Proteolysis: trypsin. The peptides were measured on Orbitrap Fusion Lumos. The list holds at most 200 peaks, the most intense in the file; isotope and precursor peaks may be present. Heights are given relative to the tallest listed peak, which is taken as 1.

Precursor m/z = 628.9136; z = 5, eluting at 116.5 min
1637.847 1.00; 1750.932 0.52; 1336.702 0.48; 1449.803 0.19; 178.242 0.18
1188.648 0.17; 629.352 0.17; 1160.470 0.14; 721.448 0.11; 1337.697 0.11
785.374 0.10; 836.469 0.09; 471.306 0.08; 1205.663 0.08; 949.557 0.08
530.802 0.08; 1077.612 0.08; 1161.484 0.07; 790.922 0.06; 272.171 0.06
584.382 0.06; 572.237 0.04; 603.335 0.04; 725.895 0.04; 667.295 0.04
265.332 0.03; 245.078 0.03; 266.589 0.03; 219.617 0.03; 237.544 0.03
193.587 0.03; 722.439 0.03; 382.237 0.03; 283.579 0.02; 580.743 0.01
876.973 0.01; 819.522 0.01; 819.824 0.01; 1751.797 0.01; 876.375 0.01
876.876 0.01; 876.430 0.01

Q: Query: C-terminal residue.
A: Arginine, R.

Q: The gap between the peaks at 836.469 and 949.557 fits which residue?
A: A difference of 113.088 is observed; it matches leucine or isoleucine (L/I), residue mass 113.084.

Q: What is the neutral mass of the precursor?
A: 3139.532 Da, calculated as (m/z − 1.00728) × 5.

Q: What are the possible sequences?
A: GSGEGKPTAMEDMVIGMIMQQIDHLAKPR
Certainty: 0.99

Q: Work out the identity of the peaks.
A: 245.078 = ED internal, 272.171 = y2, 471.306 = y4, 530.802 = y9-NH3(2+), 572.237 = b12-NH3(2+), 580.743 = b12(2+), 584.382 = y5, 603.335 = y10(2+), 721.448 = y6, 785.374 = b9, 790.922 = y13(2+), 836.469 = y7, 949.557 = y8, 1077.612 = y9, 1160.470 = b12, 1188.648 = y10-NH3, 1205.663 = y10, 1336.702 = y11, 1337.697 = y11+i, 1449.803 = y12, 1637.847 = y14, 1750.932 = y15

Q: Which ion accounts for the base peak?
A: The ion at m/z 1637.847 is y14, corresponding to the last 14 residues (GMIMQQIDHLAKPR), charge 1+.